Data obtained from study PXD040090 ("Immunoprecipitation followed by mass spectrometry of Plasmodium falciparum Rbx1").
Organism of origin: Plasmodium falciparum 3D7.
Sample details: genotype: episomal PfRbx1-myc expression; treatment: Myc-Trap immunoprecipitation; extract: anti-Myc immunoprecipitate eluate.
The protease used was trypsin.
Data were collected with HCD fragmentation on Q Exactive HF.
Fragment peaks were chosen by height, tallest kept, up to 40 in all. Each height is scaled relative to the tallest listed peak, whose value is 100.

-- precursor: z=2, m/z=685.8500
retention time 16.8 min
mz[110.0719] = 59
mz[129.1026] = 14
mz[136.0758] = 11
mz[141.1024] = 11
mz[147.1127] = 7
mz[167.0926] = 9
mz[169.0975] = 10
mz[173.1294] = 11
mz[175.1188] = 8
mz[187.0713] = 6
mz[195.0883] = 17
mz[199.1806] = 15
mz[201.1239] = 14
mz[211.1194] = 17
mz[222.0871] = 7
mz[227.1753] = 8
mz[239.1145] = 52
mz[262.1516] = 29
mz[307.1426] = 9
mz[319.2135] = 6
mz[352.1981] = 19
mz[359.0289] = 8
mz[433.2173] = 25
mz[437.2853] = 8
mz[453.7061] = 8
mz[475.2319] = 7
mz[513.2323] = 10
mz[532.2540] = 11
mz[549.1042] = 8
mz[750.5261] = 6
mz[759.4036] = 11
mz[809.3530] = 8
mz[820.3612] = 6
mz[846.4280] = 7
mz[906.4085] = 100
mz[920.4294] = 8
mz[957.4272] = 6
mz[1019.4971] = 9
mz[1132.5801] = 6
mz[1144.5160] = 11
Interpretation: THIVC(+71.04)TLGPAC(+57.02)K - fair, 70%
Precursor neutral mass: 1369.685 Da
Marked peaks: y1 +K (147.11), y2 +C(+57.02) (307.14), y4 +PA (475.23), y5 +G (532.25), y8 +C(+71.04)TL (920.43), y9 +V (1019.50), y10 +I (1132.58), b2 +TH (239.11), b3 +I (352.20), y1-H2O (129.10), a2 (211.12), H immonium (110.07)